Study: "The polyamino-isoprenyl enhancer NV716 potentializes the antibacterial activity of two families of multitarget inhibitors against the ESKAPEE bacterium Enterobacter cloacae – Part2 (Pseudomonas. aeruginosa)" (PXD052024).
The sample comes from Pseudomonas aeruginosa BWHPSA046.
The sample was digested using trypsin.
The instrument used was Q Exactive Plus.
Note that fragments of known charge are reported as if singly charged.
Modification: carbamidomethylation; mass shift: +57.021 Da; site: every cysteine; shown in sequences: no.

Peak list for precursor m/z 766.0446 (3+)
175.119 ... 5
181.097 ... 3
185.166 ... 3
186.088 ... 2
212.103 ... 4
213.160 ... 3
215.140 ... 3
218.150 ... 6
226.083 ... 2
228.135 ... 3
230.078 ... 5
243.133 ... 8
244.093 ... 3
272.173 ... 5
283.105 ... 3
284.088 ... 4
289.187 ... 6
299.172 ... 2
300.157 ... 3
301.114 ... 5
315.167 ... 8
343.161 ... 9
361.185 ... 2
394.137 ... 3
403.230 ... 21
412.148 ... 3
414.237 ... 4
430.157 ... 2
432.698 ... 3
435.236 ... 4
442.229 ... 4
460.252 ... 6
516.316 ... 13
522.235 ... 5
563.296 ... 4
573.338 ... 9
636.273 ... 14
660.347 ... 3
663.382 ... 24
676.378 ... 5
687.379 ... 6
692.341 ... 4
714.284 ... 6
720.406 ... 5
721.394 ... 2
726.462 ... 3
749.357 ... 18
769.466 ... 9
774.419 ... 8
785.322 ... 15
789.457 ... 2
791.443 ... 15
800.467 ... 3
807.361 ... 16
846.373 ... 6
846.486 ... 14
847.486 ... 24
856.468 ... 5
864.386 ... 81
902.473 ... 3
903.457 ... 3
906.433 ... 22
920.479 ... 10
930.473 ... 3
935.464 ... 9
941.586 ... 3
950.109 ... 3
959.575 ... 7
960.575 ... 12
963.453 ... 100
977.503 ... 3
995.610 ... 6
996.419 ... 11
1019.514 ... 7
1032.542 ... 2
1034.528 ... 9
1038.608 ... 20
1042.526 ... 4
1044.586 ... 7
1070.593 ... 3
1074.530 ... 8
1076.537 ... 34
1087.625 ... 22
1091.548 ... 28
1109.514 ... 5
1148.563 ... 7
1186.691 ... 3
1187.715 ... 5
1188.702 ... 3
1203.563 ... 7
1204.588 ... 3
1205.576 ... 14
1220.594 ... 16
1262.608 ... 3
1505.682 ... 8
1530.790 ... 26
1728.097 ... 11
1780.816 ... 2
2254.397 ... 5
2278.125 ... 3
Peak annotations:
175.119: y_1
807.361: y_7
906.433: y_8
1019.514: y_9
1074.530: b_8-NH3
1076.537: y_10
1091.548: b_8
1148.563: p^2
1203.563: b_9-NH3
1205.576: y_11
1220.594: b_9
Putative peptide: FFHKLM(+15.99)RDEGLVGSDEPFR, good, 90%
Modifications: oxidation on M6; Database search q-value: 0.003; Protein match: Leucine--tRNA ligase (leuS, A0ABD7K6J5); Organism: Pseudomonas aeruginosa; Measured neutral mass: 2295.112 Da; Order not shown by the fragments: F1-D8, G13-F18